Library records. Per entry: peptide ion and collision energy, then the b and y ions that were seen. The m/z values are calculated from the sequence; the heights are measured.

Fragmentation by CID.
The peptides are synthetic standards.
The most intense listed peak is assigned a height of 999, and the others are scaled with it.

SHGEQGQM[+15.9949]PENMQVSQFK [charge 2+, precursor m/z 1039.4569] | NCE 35
pic 411.1623 / 21 b4
pic 509.2718 / 234 y4
pic 539.2208 / 64 b5
pic 596.2423 / 42 b6
pic 608.3402 / 85 y5
pic 724.3009 / 213 b7
pic 736.3988 / 106 y6
pic 867.4393 / 128 y7
pic 871.3363 / 446 b8
pic 927.4114 / 234 y16^2
pic 966.4042 / 106 b17^2
pic 981.4822 / 170 y8
pic 995.9409 / 64 y17^2
pic 1097.4316 / 64 b10
pic 1207.5776 / 999 y10
pic 1211.4746 / 64 b11
pic 1342.5150 / 64 b12
pic 1354.6130 / 213 y11
pic 1470.5736 / 85 b13
pic 1482.6715 / 21 y12
pic 1539.6930 / 170 y13
pic 1569.6421 / 191 b14
pic 1667.7516 / 42 y14
pic 1784.7327 / 64 b16
pic 1853.8157 / 85 y16

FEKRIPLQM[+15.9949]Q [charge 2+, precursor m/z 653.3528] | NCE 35
pic 277.1183 / 50 b2
pic 294.1118 / 150 y2
pic 405.2133 / 60 b3
pic 422.1704 / 60 y3
pic 442.7713 / 50 b7^2
pic 451.2498 / 20 y7^2
pic 506.8005 / 200 b8^2
pic 515.2973 / 999 y8^2
pic 535.2545 / 40 y4
pic 561.3143 / 370 b4
pic 579.8186 / 60 y9^2
pic 580.3182 / 450 b9^2
pic 632.3073 / 739 y5
pic 674.3984 / 619 b5
pic 745.3913 / 160 y6
pic 771.4512 / 60 b6
pic 884.5353 / 250 b7
pic 901.4924 / 140 y7
pic 1012.5938 / 370 b8
pic 1029.5874 / 60 y8
pic 1159.6293 / 40 b9

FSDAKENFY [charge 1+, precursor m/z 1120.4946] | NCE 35
pic 350.1347 / 30 b3
pic 421.1718 / 80 b4
pic 443.1925 / 10 y3
pic 549.2667 / 90 b5
pic 572.2351 / 10 y4
pic 678.3093 / 260 b6
pic 700.3301 / 120 y5
pic 771.3672 / 280 y6
pic 792.3522 / 270 b7
pic 886.3941 / 110 y7
pic 939.4207 / 999 b8
pic 973.4261 / 20 y8

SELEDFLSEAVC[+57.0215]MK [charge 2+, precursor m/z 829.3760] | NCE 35
pic 278.1533 / 70 y2
pic 330.1660 / 60 b3
pic 438.1839 / 999 y3
pic 459.2086 / 80 b4
pic 469.2277 / 20 y8^2
pic 537.2524 / 629 y4
pic 574.2355 / 130 b5
pic 608.2895 / 619 y5
pic 664.7967 / 20 y11^2
pic 721.3039 / 759 b6
pic 737.3320 / 450 y6
pic 785.8600 / 30 y13^2
pic 824.3641 / 130 y7
pic 834.3880 / 60 b7
pic 921.4200 / 200 b8
pic 937.4482 / 709 y8
pic 1050.4626 / 200 b9
pic 1084.5166 / 330 y9
pic 1121.4998 / 470 b10
pic 1199.5435 / 450 y10
pic 1220.5681 / 599 b11
pic 1328.5861 / 240 y11
pic 1380.5988 / 120 b12
pic 1441.6702 / 70 y12
pic 1511.6393 / 140 b13

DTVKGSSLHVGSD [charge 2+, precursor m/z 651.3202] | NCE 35
pic 217.0819 / 34 b2
pic 221.0768 / 51 y2
pic 278.0983 / 34 y3
pic 316.1503 / 34 b3
pic 377.1667 / 135 y4
pic 394.7111 / 17 b8^2
pic 444.2453 / 34 b4
pic 463.2405 / 999 b9^2
pic 493.7487 / 186 y10^2
pic 501.2667 / 68 b5
pic 512.7747 / 677 b10^2
pic 514.2256 / 372 y5
pic 541.2855 / 406 b11^2
pic 543.2829 / 237 y11^2
pic 584.8015 / 796 b12^2
pic 588.2988 / 102 b6
pic 593.8068 / 898 y12^2
pic 627.3097 / 169 y6
pic 675.3308 / 51 b7
pic 714.3417 / 119 y7
pic 788.4149 / 220 b8
pic 801.3737 / 51 y8
pic 858.3952 / 728 y9
pic 925.4738 / 542 b9
pic 986.4902 / 203 y10
pic 1024.5422 / 51 b10
pic 1085.5586 / 51 y11

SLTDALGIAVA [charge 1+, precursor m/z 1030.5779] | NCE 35
pic 543.3501 / 20 y6
pic 601.3192 / 30 b6
pic 658.3406 / 60 b7
pic 729.4141 / 30 y8
pic 771.4247 / 380 b8
pic 842.4618 / 440 b9
pic 941.5302 / 999 b10